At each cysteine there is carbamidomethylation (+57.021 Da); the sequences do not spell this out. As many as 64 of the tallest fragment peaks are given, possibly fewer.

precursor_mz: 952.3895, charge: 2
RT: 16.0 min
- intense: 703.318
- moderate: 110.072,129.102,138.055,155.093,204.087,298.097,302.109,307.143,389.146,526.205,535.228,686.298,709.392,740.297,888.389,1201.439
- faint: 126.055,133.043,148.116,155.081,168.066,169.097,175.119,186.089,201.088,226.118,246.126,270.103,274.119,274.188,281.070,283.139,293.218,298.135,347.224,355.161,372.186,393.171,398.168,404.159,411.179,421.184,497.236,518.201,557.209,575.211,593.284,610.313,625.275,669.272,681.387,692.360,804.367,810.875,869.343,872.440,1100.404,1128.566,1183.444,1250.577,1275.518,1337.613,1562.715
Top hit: HCIDVDECATPANNCK
Posterior probability: 99%
Calculated mass: 1902.7659 Da | Precursor mass error: -0.7 ppm | Backbone bonds with an ion: 11 of 15 | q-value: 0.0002 | From protein: Fibrillin-2 (LOC100577456, A0A7M7MRJ5) | Protein positions: 2250-2265 | Species: Apis mellifera | Order not shown by the fragments: H1-C2, C8-A9, P11-A12, C15-K16
Explained peaks: 307.14 = y2 | 421.18 = y3 | 535.23 = y4 | 703.32 = y6 | 804.37 = y7 | 298.10 = b2 | 411.18 = b3 | 526.21 = b4 | 625.28 = b5 | 740.30 = b6 | 869.34 = b7 | 1100.40 = b9 | 1201.44 = b10 | 129.10 = y1-H2O | 404.16 = y3-NH3 | 518.20 = y4-NH3 | 686.30 = y6-NH3 | 393.17 = b3-H2O | 1183.44 = b10-H2O | 270.10 = a2 | 169.10 = int. PA | 246.13 = int. CI-CO | 274.12 = int. CI | 283.14 = int. PAN | 389.15 = int. CID | 557.21 = int. PANNC | 110.07 = imm(H) | 133.04 = imm(C(cam))

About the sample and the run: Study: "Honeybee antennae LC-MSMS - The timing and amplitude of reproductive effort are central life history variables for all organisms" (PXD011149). The sample was taken from Apis mellifera. The protease here was trypsin. Spectrometer: Q Exactive.